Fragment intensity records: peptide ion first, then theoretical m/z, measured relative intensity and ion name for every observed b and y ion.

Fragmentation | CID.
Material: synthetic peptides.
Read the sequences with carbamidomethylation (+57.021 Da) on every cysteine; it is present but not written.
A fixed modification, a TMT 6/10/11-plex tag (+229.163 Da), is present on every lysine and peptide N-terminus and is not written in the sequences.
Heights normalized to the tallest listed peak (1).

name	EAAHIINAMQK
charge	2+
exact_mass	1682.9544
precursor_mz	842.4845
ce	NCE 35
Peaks
933.539 : 1.00 [y6+]
638.346 : 0.79 [b4+]
820.455 : 0.76 [y5+]
751.430 : 0.70 [b5+]
1046.623 : 0.51 [y7+]
501.287 : 0.49 [b3+]
1183.682 : 0.47 [y8+]
430.250 : 0.30 [b2+]
864.514 : 0.28 [b6+]
359.213 : 0.25 [b1+]
376.276 : 0.25 [y1+]
706.412 : 0.25 [y4+]
635.375 : 0.22 [y3+]
978.557 : 0.21 [b7+]
1049.594 : 0.18 [b8+]
1254.719 : 0.18 [y9+]
1325.756 : 0.18 [y10+]
504.334 : 0.17 [y2+]
1308.693 : 0.16 [b10+]
1180.635 : 0.13 [b9+]
592.345 : 0.05 [y8++]
663.382 : 0.04 [y10++]
525.301 : 0.03 [b8++]
489.782 : 0.02 [b7++]
590.821 : 0.02 [b9++]
627.863 : 0.02 [y9++]
654.850 : 0.02 [b10++]
467.273 : 0.01 [y6++]

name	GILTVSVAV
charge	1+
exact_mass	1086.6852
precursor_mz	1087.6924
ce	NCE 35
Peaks
970.613 : 1.00 [b8+]
899.576 : 0.47 [b7+]
800.508 : 0.36 [b6+]
713.476 : 0.32 [b5+]
614.407 : 0.20 [b4+]
513.360 : 0.13 [b3+]
400.276 : 0.05 [b2+]
801.508 : 0.01 [y8+]

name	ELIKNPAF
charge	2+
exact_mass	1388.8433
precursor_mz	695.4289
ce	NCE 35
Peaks
612.889 : 1.00 [b7++]
528.845 : 0.93 [b5++]
472.297 : 0.44 [b2+]
577.371 : 0.27 [b6++]
359.213 : 0.19 [b1+]
585.381 : 0.15 [b3+]
805.477 : 0.14 [y5+]
471.823 : 0.08 [b4++]
918.561 : 0.07 [y6+]
1031.645 : 0.06 [y7+]
1056.682 : 0.06 [b5+]
942.639 : 0.05 [b4+]
334.176 : 0.04 [y3+]
448.219 : 0.01 [y4+]

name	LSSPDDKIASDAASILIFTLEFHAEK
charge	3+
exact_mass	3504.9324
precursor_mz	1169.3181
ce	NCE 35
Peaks
1022.072 : 1.00 [b16++]
1152.149 : 1.00 [b18++]
1323.736 : 0.96 [b21++]
1078.614 : 0.79 [b17++]
1331.765 : 0.79 [y20++]
965.530 : 0.71 [b15++]
1463.810 : 0.58 [y10+]
860.483 : 0.54 [y5+]
1350.725 : 0.54 [y9+]
1565.839 : 0.54 [b25++]
989.525 : 0.50 [y6+]
1102.609 : 0.50 [y7+]
376.276 : 0.46 [y1+]
794.435 : 0.46 [b11++]
844.425 : 0.46 [b6+]
908.988 : 0.46 [b14++]
1576.894 : 0.46 [y11+]
1153.136 : 0.42 [y19++]
1203.657 : 0.42 [y8+]
713.414 : 0.38 [y4+]
960.046 : 0.38 [y15++]
576.355 : 0.33 [y3+]
865.472 : 0.33 [b13++]
1501.318 : 0.33 [b24++]
1465.799 : 0.29 [b23++]
729.398 : 0.25 [b5+]
1389.278 : 0.25 [y21++]
1582.350 : 0.25 [y25++]
1919.084 : 0.25 [y15+]
736.922 : 0.21 [b10++]
845.492 : 0.21 [y12++]
1397.270 : 0.21 [b22++]
1538.834 : 0.21 [y24++]
924.527 : 0.17 [y14++]
1495.318 : 0.17 [y23++]
1587.863 : 0.17 [b11+]
505.318 : 0.12 [y2+]
517.318 : 0.12 [b3+]
693.406 : 0.12 [b9++]
889.008 : 0.12 [y13++]
1061.075 : 0.12 [y17++]
1201.683 : 0.12 [b7+]
1202.672 : 0.12 [b19++]
1259.214 : 0.12 [b20++]
1314.767 : 0.12 [b8+]
1446.792 : 0.12 [y22++]
1689.978 : 0.12 [y12+]
1777.010 : 0.12 [y13+]
602.332 : 0.08 [y8++]
657.887 : 0.08 [b8++]
675.866 : 0.08 [y9++]
732.408 : 0.08 [y10++]
788.950 : 0.08 [y11++]
829.954 : 0.08 [b12++]
1096.594 : 0.08 [y18++]
1472.836 : 0.08 [b10+]
1658.900 : 0.08 [b12+]
1848.047 : 0.08 [y14+]
343.254 : 0.04 [b1+]
551.808 : 0.04 [y7++]
1017.559 : 0.04 [y16++]
1385.804 : 0.04 [b9+]
1729.937 : 0.04 [b13+]
1816.969 : 0.04 [b14+]

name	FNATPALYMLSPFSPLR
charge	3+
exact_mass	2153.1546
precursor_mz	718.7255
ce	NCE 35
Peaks
803.441 : 1.00 [y7+]
472.288 : 0.32 [y4+]
944.540 : 0.29 [b7+]
916.525 : 0.27 [y8+]
663.366 : 0.21 [b4+]
385.256 : 0.19 [y3+]
1107.604 : 0.18 [b8+]
697.879 : 0.11 [y12++]
831.456 : 0.11 [b6+]
1047.566 : 0.08 [y9+]
1238.644 : 0.06 [b9+]
562.319 : 0.05 [b3+]
605.818 : 0.05 [y10++]
832.447 : 0.05 [y15++]
1438.760 : 0.05 [b11+]
662.360 : 0.03 [y11++]
746.405 : 0.03 [y13++]
1210.629 : 0.03 [y10+]
358.708 : 0.02 [y6++]
377.239 : 0.02 [b1+]
458.766 : 0.02 [y8++]
1351.728 : 0.02 [b10+]

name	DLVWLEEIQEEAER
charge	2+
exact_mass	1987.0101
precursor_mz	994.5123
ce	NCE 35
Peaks
557.350 : 1.00 [b3+]
1431.675 : 0.92 [y11+]
458.281 : 0.75 [b2+]
1245.596 : 0.74 [y10+]
743.429 : 0.66 [b4+]
345.197 : 0.55 [b1+]
856.513 : 0.55 [b5+]
1132.512 : 0.53 [y9+]
1114.598 : 0.48 [b7+]
874.427 : 0.45 [y7+]
1530.743 : 0.31 [y12+]
1227.682 : 0.26 [b8+]
1613.826 : 0.25 [b11+]
822.417 : 0.23 [y13++]
1003.469 : 0.22 [y8+]
761.342 : 0.19 [y6+]
1643.828 : 0.18 [y13+]
375.199 : 0.16 [y3+]
504.241 : 0.16 [y4+]
633.284 : 0.13 [y5+]
1813.906 : 0.13 [b13+]
1484.783 : 0.11 [b10+]
716.341 : 0.10 [y11++]
1355.741 : 0.10 [b9+]
566.759 : 0.05 [y9++]
502.238 : 0.04 [y8++]
1684.863 : 0.02 [b12+]

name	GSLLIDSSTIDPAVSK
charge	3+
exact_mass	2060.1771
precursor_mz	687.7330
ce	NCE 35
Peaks
463.308 : 1.00 [y2+]
600.392 : 0.72 [b4+]
845.493 : 0.69 [y6+]
730.466 : 0.62 [y5+]
376.276 : 0.61 [y1+]
365.737 : 0.39 [y5++]
1216.699 : 0.26 [b10+]
1331.726 : 0.24 [b11+]
562.376 : 0.22 [y3+]
731.404 : 0.21 [y12++]
844.488 : 0.15 [y14++]
633.413 : 0.14 [y4+]
713.476 : 0.14 [b5+]
958.577 : 0.12 [y7+]
423.250 : 0.11 [y6++]
530.316 : 0.08 [y8++]
573.832 : 0.08 [y9++]
617.348 : 0.08 [y10++]
479.792 : 0.07 [y7++]
828.503 : 0.07 [b6+]
915.535 : 0.07 [b7+]
1002.567 : 0.07 [b8+]
1103.615 : 0.07 [b9+]
487.308 : 0.06 [b3+]
787.946 : 0.06 [y13++]
888.004 : 0.04 [y15++]
674.862 : 0.03 [y11++]
1059.625 : 0.03 [y8+]
1146.657 : 0.03 [y9+]

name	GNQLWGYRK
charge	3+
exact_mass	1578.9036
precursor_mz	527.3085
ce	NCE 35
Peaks
642.377 : 1.00 [b4+]
376.276 : 0.71 [y1+]
602.825 : 0.53 [b8++]
469.774 : 0.29 [y5++]
590.345 : 0.29 [y7++]
647.367 : 0.29 [y8++]
401.235 : 0.18 [b2+]
828.457 : 0.18 [b5+]
885.478 : 0.18 [b6+]
188.642 : 0.06 [y1++]
287.192 : 0.06 [b1+]
529.293 : 0.06 [b3+]
752.462 : 0.06 [y4+]

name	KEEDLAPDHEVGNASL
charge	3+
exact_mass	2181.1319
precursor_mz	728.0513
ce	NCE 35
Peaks
678.874 : 1.00 [b8++]
811.925 : 0.31 [b10++]
480.774 : 0.29 [b4++]
861.459 : 0.23 [b11++]
572.834 : 0.14 [b6++]
747.404 : 0.14 [b9++]
716.471 : 0.07 [b2+]
889.970 : 0.06 [b12++]
982.510 : 0.06 [b14++]
669.320 : 0.05 [y13++]
537.316 : 0.04 [b5++]
560.304 : 0.04 [y6+]
946.991 : 0.04 [b13++]
1038.485 : 0.04 [y10+]
1144.661 : 0.04 [b6+]
423.260 : 0.02 [b3++]
733.842 : 0.02 [y14++]
798.363 : 0.02 [y15++]
826.405 : 0.02 [y8+]
960.540 : 0.02 [b4+]
1222.606 : 0.02 [y12+]
358.739 : 0.01 [b2++]
587.428 : 0.01 [b1+]
689.346 : 0.01 [y7+]

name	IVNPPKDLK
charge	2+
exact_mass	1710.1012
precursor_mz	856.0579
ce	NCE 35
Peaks
1155.750 : 1.00 [y6+]
489.360 : 0.72 [y2+]
1222.756 : 0.72 [b7+]
556.366 : 0.63 [b3+]
376.276 : 0.58 [y1+]
578.379 : 0.47 [y6++]
611.882 : 0.40 [b7++]
1269.793 : 0.38 [y7+]
442.323 : 0.31 [b2+]
343.254 : 0.26 [b1+]
684.934 : 0.21 [y8++]
1368.861 : 0.18 [y8+]
1058.697 : 0.17 [y5+]
635.400 : 0.11 [y7++]
653.418 : 0.09 [b4+]
1335.840 : 0.09 [b8+]
529.852 : 0.08 [y5++]
1107.729 : 0.08 [b6+]
961.645 : 0.07 [y4+]
604.387 : 0.06 [y3+]
668.424 : 0.06 [b8++]
554.368 : 0.04 [b6++]
750.471 : 0.04 [b5+]
481.326 : 0.03 [y4++]

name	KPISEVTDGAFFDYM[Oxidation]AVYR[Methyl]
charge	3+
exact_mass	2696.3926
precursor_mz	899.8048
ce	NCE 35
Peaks
728.924 : 1.00 [b10++]
664.895 : 0.64 [b8++]
802.458 : 0.64 [b11++]
693.406 : 0.37 [b9++]
1094.498 : 0.36 [y8+]
933.506 : 0.28 [b13++]
1241.566 : 0.28 [y9+]
507.323 : 0.25 [b5++]
556.858 : 0.22 [b6++]
947.429 : 0.21 [y7+]
1369.625 : 0.21 [y11+]
832.402 : 0.19 [y6+]
875.993 : 0.17 [b12++]
587.428 : 0.12 [b1+]
1173.608 : 0.11 [b17++]
607.381 : 0.10 [b7++]
884.597 : 0.09 [b4+]
1015.038 : 0.08 [b14++]
1088.555 : 0.07 [b15++]
1255.140 : 0.07 [b18++]
793.353 : 0.06 [y13++]
1112.708 : 0.06 [b6+]
1013.640 : 0.05 [b5+]
1328.783 : 0.05 [b8+]
1456.841 : 0.05 [b10+]
1484.651 : 0.05 [y12+]
1585.699 : 0.05 [y13+]
442.802 : 0.04 [b4++]
522.303 : 0.04 [y4+]
669.339 : 0.04 [y5+]
1055.993 : 0.04 [y18++]
1312.603 : 0.04 [y10+]
352.198 : 0.03 [y2+]
399.286 : 0.03 [b3++]
451.266 : 0.03 [y3+]
621.287 : 0.03 [y9++]
797.565 : 0.03 [b3+]
842.887 : 0.03 [y14++]
1124.074 : 0.03 [b16++]
1213.756 : 0.03 [b7+]
1385.804 : 0.03 [b9+]
342.744 : 0.02 [b2++]
684.481 : 0.02 [b2+]
742.829 : 0.02 [y12++]
1007.467 : 0.02 [y17++]
294.218 : 0.01 [b1++]
547.752 : 0.01 [y8++]
656.805 : 0.01 [y10++]
1603.910 : 0.01 [b11+]